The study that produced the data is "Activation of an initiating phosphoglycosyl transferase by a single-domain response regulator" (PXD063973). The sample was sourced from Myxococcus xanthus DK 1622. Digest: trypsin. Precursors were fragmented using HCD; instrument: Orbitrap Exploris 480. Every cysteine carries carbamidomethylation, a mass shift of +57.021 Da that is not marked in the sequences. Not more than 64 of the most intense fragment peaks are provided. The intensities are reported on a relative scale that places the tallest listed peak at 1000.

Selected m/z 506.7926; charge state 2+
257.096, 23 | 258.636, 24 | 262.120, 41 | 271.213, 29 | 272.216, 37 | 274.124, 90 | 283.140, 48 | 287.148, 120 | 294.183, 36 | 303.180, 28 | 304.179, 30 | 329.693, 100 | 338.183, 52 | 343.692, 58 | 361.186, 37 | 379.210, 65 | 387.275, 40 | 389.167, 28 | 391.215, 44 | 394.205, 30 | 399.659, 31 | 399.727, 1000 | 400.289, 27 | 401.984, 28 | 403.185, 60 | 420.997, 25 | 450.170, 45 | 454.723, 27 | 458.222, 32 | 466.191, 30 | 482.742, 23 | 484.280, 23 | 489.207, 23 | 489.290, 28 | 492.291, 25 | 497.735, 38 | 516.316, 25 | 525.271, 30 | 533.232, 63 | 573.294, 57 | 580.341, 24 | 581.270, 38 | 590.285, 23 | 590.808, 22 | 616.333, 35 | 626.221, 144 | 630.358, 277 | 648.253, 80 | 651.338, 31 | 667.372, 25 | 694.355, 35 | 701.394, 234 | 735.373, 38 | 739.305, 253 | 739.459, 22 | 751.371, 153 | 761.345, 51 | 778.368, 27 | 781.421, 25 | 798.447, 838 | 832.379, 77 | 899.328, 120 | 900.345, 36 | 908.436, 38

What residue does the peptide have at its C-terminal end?
R = arginine.

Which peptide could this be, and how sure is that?
- TLPANELVR (99%)

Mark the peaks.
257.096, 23 [?] | 258.636, 24 [?] | 262.120, 41 [?] | 271.213, 29 [?] | 272.216, 37 [?] | 274.124, 90 [?] | 283.140, 48 [int. PAN] | 287.148, 120 [?] | 294.183, 36 [b_3-18] | 303.180, 28 [?] | 304.179, 30 [?] | 329.693, 100 [?] | 338.183, 52 [?] | 343.692, 58 [?] | 361.186, 37 [?] | 379.210, 65 [?] | 387.275, 40 [y_3] | 389.167, 28 [?] | 391.215, 44 [y_7-17(2+)] | 394.205, 30 [?] | 399.659, 31 [?] | 399.727, 1000 [y_7(2+)] | 400.289, 27 [?] | 401.984, 28 [?] | 403.185, 60 [?] | 420.997, 25 [?] | 450.170, 45 [?] | 454.723, 27 [?] | 458.222, 32 [?] | 466.191, 30 [?] | 482.742, 23 [?] | 484.280, 23 [?] | 489.207, 23 [?] | 489.290, 28 [?] | 492.291, 25 [?] | 497.735, 38 [?] | 516.316, 25 [y_4] | 525.271, 30 [int. PANEL] | 533.232, 63 [?] | 573.294, 57 [?] | 580.341, 24 [?] | 581.270, 38 [?] | 590.285, 23 [?] | 590.808, 22 [?] | 616.333, 35 [?] | 626.221, 144 [?] | 630.358, 277 [y_5] | 648.253, 80 [?] | 651.338, 31 [?] | 667.372, 25 [?] | 694.355, 35 [?] | 701.394, 234 [y_6] | 735.373, 38 [?] | 739.305, 253 [?] | 739.459, 22 [?] | 751.371, 153 [?] | 761.345, 51 [?] | 778.368, 27 [?] | 781.421, 25 [y_7-17] | 798.447, 838 [y_7] | 832.379, 77 [?] | 899.328, 120 [?] | 900.345, 36 [?] | 908.436, 38 [?]

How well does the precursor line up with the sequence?
By calculation the m/z is 506.7929, which means an error of -0.6 ppm.

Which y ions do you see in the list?
y3, y4, y5, y6 and y7.

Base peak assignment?
At m/z 399.727: y_7(2+), corresponding to the last 7 residues (PANELVR), charge 2+.

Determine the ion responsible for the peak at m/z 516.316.
Identity of m/z 516.316: y_4 - the last 4 residues (ELVR), charge 1+.